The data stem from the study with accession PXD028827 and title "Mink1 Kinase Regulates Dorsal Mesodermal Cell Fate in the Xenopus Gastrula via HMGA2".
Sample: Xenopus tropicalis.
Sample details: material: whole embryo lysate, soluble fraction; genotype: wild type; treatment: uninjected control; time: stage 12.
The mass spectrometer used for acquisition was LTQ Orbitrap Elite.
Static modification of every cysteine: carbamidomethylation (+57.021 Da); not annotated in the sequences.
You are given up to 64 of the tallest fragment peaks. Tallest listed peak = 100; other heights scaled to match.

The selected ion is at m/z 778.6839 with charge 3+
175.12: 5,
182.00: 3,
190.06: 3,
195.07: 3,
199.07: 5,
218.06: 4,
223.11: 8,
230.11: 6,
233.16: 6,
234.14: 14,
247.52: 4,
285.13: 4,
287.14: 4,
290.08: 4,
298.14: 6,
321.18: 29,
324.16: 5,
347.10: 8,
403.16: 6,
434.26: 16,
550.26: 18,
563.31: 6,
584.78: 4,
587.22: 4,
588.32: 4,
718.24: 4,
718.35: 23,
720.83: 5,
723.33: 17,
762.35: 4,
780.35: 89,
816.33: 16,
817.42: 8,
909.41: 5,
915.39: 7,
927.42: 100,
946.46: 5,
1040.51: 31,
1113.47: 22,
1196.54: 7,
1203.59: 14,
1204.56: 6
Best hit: TQGPPS[Phospho]PAVESYLFGCELSSK
Certainty: 0.99
Modified residues: phosphorylation on S6; Elemental formula: C99H153N24O37PS; Precursor mass error: +0.5 ppm; Bond coverage: 13 of 20; Measured neutral mass: 2333.030 Da; Order not shown by the fragments: T1-Q2, P4-A8, E10-S11, S20-K21
Peaks accounted for:
internal-GC-CO 190.06
internal-GC 218.06
b2 230.11
y2 234.14
b3 287.14
internal-CE 290.08
y3 321.18
internal-GCE 347.10
internal-CEL 403.16
y4 434.26
b6-H3PO4 550.26
y5 563.31
b8-H3PO4 718.35
y6 723.33
y7-H2O 762.35
y7 780.35
b8 816.33
b9-H3PO4 817.42
y8-H2O 909.41
b9 915.39
y8 927.42
b10-H3PO4 946.46
y9 1040.51
b11-H2O 1113.47
b12-H3PO4 1196.54
y10 1203.59